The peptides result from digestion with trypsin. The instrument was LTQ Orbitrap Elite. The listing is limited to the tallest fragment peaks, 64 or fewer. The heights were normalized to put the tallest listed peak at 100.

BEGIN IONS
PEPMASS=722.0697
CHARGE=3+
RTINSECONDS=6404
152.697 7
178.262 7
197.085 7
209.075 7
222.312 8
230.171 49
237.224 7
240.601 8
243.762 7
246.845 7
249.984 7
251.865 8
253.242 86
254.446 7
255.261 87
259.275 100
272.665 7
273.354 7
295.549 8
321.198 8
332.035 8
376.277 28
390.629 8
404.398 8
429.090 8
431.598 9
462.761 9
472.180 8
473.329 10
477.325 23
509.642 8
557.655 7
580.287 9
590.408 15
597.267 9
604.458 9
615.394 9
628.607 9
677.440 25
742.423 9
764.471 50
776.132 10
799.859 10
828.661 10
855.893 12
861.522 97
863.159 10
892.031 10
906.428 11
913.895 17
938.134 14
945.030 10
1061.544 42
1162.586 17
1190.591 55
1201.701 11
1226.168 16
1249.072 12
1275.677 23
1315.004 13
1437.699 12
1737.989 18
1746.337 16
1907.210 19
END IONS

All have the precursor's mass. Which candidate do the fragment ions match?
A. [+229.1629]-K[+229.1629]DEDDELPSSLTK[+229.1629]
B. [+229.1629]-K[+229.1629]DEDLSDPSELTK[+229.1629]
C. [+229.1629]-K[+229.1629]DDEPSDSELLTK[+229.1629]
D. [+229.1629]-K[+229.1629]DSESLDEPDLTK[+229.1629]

Answer: A, [+229.1629]-K[+229.1629]DEDDELPSSLTK[+229.1629]. A count of matched b and y ions gives 8 for A, 3 for B, 3 for C and 3 for D.

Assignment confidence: high
Fragment matches: 376.28 is y1+, 477.33 is y2+, 590.41 is y3+, 677.44 is y4+, 764.47 is y5+, 861.52 is y6+, 1061.54 is b5+, 1190.59 is b6+, 230.17 is intact tag